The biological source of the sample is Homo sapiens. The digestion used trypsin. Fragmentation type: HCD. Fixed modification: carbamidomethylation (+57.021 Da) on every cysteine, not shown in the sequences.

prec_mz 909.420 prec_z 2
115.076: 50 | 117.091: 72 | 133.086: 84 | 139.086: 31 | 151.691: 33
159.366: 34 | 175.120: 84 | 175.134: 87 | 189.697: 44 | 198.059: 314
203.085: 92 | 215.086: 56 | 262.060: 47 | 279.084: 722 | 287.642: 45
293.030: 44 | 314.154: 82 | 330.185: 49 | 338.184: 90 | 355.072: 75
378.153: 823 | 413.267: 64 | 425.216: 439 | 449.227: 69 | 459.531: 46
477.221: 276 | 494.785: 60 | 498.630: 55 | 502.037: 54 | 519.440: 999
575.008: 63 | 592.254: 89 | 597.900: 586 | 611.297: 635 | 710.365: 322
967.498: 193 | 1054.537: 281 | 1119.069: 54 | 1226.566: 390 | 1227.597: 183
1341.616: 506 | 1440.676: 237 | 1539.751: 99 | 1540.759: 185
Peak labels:
y1	175.120
y2	338.184
y3	425.216
y4	611.297
y5	710.365
y8	967.498
y9	1054.537
y12	1341.616
y13	1440.676
y14	1539.751
b2	279.084
b3	378.153
b4	477.221
b5	592.254
b2-CH4SO	215.086
b3-CH4SO	314.154
a4	449.227
Proposed sequence: MM[Oxidation]VVDGDSGSIVWSYR
How sure: toss-up, 50%
Also possible: M[Oxidation]MVVDGDSGSIVWSYR (toss-up, 45%)
Taxon: Homo sapiens